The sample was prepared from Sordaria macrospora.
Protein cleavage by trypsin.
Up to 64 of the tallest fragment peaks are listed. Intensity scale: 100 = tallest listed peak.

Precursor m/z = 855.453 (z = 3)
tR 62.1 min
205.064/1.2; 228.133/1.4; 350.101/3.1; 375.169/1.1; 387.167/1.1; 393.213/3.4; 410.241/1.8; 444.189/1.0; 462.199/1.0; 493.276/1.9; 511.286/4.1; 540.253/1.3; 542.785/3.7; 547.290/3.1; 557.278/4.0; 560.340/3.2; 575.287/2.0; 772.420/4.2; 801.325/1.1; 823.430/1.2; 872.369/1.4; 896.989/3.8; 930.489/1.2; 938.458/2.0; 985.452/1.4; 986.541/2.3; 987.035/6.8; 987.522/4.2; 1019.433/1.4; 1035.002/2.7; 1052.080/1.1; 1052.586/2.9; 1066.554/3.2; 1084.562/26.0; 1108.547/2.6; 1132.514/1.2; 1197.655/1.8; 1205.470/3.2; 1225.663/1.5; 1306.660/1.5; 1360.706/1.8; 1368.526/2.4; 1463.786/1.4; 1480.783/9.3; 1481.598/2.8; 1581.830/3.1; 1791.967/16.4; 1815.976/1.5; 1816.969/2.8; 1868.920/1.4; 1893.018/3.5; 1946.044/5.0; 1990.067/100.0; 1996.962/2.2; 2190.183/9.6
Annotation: 205.064 is int(GM(ox)) | 228.133 is b3 | 375.169 is b4 | 444.189 is b5-H2O | 462.199 is b5 | 511.286 is b6-CH4SO | 547.290 is a6 | 557.278 is b6-H2O | 575.287 is b6 | 986.541 is y20-H2O++ | 1052.080 is y21++ | 1066.554 is b11-H2O | 1084.562 is b11 | 1225.663 is y12 | 1480.783 is y15 | 1581.830 is y16 | 1791.967 is y18 | 1893.018 is y19 | 1990.067 is y20 | 2190.183 is y22
Peptide call: GIGM(ox)SLPTPLTPGTPGTLGSRPGLDR, probable
Modifications: oxidation on M4
Elemental formula: C110H186N32O36S
Calculated mass: 2563.3428 Da
Explained intensity: 70%
Backbone bonds with an ion: 9 of 25
Organism: Sordaria macrospora
Precursor neutral mass: 2563.337 Da
Likely interfering peptide: SDM(ox)FAENAWHYIPGGTPDLGKDK (3+, m/z 855.73): 350.101 is b3 | 560.340 is y5 | 772.420 is y7 | 930.489 is y9 | 1205.470 is b10 | 1360.706 is y13 | 1368.526 is b11 | 1868.920 is y17